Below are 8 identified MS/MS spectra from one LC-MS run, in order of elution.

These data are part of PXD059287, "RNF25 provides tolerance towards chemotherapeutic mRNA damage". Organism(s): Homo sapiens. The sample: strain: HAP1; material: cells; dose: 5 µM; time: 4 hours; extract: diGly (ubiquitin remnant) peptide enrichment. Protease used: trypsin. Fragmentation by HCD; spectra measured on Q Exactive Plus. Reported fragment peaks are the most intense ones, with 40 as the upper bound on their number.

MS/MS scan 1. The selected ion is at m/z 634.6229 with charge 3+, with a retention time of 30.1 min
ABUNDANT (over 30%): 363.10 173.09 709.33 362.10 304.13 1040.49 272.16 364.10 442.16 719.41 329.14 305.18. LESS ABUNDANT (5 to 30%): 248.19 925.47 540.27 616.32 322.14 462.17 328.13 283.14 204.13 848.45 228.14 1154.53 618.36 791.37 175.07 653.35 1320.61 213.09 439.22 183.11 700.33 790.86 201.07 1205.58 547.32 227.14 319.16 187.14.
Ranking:
#1 SSFYPDGGDQETAK[+114.0429]TGK: almost certain, 99%
Elemental formula: C80H120N22O32
Calculated monoisotopic mass: 1900.8439 Da
Mass error: +1.6 ppm
Explained intensity: 38%
Annotation: 175.07 -> b2; 204.13 -> y2; 304.13 -> b3-H2O; 305.18 -> y3; 322.14 -> b3; 442.16 -> int PDGGD; 547.32 -> y4; 618.36 -> y5; 700.33 -> y13-H2O++; 709.33 -> y13++; 719.41 -> y6; 790.86 -> y14++; 791.37 -> y14++ iso1; 848.45 -> y7; 1205.58 -> y11; 1320.61 -> y12

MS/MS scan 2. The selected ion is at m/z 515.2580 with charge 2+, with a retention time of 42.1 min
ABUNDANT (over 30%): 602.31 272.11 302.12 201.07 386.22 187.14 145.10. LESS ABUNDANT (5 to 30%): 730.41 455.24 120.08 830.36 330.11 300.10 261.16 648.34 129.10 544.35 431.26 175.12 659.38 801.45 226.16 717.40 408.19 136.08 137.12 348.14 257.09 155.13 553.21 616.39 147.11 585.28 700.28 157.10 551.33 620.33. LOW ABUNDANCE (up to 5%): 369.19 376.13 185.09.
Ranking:
#1 C[+125.0477]AADLGLNK: highly likely, 90%
Annotation: 129.10 -> y1-H2O; 147.11 -> y1; 201.07 -> a1; 261.16 -> y2; 272.11 -> a2; 300.10 -> b2; 431.26 -> y4; 544.35 -> y5; 659.38 -> y6; 730.41 -> y7; 801.45 -> y8

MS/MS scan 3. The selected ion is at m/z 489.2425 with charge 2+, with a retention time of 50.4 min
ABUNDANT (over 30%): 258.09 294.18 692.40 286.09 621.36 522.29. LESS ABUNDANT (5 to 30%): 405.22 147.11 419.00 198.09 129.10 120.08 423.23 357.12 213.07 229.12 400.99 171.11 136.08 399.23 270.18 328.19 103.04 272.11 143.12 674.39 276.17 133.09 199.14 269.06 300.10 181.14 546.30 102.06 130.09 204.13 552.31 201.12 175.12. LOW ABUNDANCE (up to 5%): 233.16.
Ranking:
#1 GC[+125.0477]AVVEFK: highly likely, 90%
Annotation: 102.06 -> imm(E); 120.08 -> imm(F); 129.10 -> y1-H2O; 130.09 -> y1-NH3; 143.12 -> int AV-CO; 147.11 -> y1; 171.11 -> int AV; 199.14 -> int VV; 201.12 -> int VE-CO; 229.12 -> int VE; 258.09 -> a2; 270.18 -> int AVV; 272.11 -> int C[+125.0477]A-CO; 276.17 -> y2-H2O; 286.09 -> b2; 294.18 -> y2; 300.10 -> int C[+125.0477]A; 328.19 -> int VVE; 357.12 -> b3; 399.23 -> int AVVE; 405.22 -> y3-H2O; 423.23 -> y3; 522.29 -> y4; 621.36 -> y5; 674.39 -> y6-H2O; 692.40 -> y6

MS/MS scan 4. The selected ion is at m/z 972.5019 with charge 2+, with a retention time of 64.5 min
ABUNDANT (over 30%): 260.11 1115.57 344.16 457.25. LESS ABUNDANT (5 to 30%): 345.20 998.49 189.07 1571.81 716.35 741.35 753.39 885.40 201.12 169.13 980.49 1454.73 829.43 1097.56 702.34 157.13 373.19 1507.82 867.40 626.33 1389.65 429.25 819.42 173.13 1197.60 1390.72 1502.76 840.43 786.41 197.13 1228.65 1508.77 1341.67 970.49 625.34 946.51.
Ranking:
#1 MGAIPVM[+15.9949]IPAQSK[+114.0429]DGSIV: highly likely, 90%
Elemental formula: C83H142N22O27S2
Calculated monoisotopic mass: 1942.9856 Da
Mass error: +1.9 ppm
Explained intensity: 71%
Annotation: 169.13 -> int PV-CO; 173.13 -> int SI-CO; 189.07 -> b2; 197.13 -> int PV; 201.12 -> int SI; 260.11 -> b3; 344.16 -> int PVM[+15.9949]; 373.19 -> b4; 457.25 -> int IPVM[+15.9949]; 625.34 -> int PVM[+15.9949]IPA; 626.33 -> int PAQSK[+114.0429]; 716.35 -> b7; 741.35 -> int PAQSK[+114.0429]D; 786.41 -> y14++; 819.42 -> y7; 829.43 -> b8; 1097.56 -> y10-H2O; 1115.57 -> y10; 1228.65 -> y11; 1454.73 -> b13; 1507.82 -> y14-CH4SO; 1571.81 -> y14

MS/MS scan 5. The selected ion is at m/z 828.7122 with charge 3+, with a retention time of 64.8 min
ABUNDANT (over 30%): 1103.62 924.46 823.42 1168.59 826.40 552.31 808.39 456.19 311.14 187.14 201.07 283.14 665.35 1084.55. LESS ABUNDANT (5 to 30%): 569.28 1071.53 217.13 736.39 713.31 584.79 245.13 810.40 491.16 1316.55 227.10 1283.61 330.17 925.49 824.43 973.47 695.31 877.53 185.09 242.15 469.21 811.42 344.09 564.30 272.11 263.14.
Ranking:
#1 EK[+114.0429]DPEIFC[+125.0477]DPFTSATTTTNK: highly likely, 90%
Annotation: 217.13 -> int PF-CO; 227.10 -> int PE; 245.13 -> int PF; 344.09 -> int C[+125.0477]D; 469.21 -> b3-H2O; 491.16 -> int FC[+125.0477]D; 564.30 -> y5; 584.79 -> y11++; 665.35 -> y6; 695.31 -> b5-H2O; 713.31 -> b5; 736.39 -> y7; 808.39 -> b6-H2O; 823.42 -> y8; 826.40 -> b6; 924.46 -> y9; 973.47 -> b7; 1071.53 -> y10; 1168.59 -> y11; 1283.61 -> y12; 1316.55 -> b9

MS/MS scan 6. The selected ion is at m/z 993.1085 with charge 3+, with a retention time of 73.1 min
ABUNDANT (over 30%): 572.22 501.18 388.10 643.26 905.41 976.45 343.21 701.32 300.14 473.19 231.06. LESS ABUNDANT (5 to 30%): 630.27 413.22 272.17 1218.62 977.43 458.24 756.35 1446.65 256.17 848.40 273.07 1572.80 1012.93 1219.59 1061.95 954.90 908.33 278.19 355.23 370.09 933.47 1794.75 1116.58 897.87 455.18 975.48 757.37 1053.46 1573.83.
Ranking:
#1 [+42.0106]-DDDIAALVVDNGSGM[+15.9949]C[+125.0477]K[+114.0429]AGFAGDDAPR: highly likely, 90%
Annotation: 231.06 -> int DD; 256.17 -> int IAA; 272.17 -> y2; 273.07 -> b2; 343.21 -> y3; 355.23 -> int AALV; 370.09 -> b3-H2O; 388.10 -> b3; 458.24 -> y4; 473.19 -> a4; 501.18 -> b4; 572.22 -> b5; 643.26 -> b6; 701.32 -> y7; 756.35 -> b7; 848.40 -> y8; 897.87 -> y16++; 905.41 -> y9; 954.90 -> y17++; 976.45 -> y10; 1061.95 -> y19++; 1446.65 -> y12; 1794.75 -> y16

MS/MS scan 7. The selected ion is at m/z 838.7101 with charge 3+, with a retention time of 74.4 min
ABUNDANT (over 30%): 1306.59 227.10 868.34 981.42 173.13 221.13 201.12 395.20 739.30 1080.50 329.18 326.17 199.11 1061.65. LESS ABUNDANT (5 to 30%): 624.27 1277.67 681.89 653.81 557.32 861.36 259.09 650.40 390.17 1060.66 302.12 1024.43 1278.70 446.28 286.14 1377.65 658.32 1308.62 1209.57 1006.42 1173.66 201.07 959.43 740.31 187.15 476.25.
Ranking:
#1 TFC[+125.0477]GTPEYLAPEVLEDNDYGR: highly likely, 90%
Annotation: 221.13 -> a2; 326.17 -> int PEV; 390.17 -> int PEY; 395.20 -> y3; 624.27 -> y5; 653.81 -> y11++; 739.30 -> y6; 868.34 -> y7; 981.42 -> y8; 1006.42 -> b8-H2O; 1080.50 -> y9; 1306.59 -> y11; 1377.65 -> y12

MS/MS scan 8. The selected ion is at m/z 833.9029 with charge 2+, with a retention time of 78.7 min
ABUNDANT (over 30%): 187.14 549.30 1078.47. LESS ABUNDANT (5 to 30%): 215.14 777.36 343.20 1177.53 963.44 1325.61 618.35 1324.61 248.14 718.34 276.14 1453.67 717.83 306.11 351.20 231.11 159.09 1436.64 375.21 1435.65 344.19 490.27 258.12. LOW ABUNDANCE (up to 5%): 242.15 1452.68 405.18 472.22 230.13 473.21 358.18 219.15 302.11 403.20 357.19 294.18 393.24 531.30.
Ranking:
#1 TIQFVDWC[+125.0477]PTGFK: highly likely, 90%
Annotation: 159.09 -> imm(W); 187.14 -> a2; 215.14 -> b2; 242.15 -> int IQ; 248.14 -> int QF-CO; 276.14 -> int QF; 294.18 -> y2; 302.11 -> int DW; 343.20 -> b3; 351.20 -> y3; 375.21 -> int QFV; 403.20 -> int PTGF; 490.27 -> b4; 531.30 -> y5-H2O; 549.30 -> y5; 717.83 -> y11-H2O++; 718.34 -> y11-H2O++ iso1; 777.36 -> y6; 963.44 -> y7; 1078.47 -> y8; 1177.53 -> y9; 1324.61 -> y10; 1325.61 -> y10 iso1; 1435.65 -> y11-NH3; 1436.64 -> y11-NH3 iso1; 1452.68 -> y11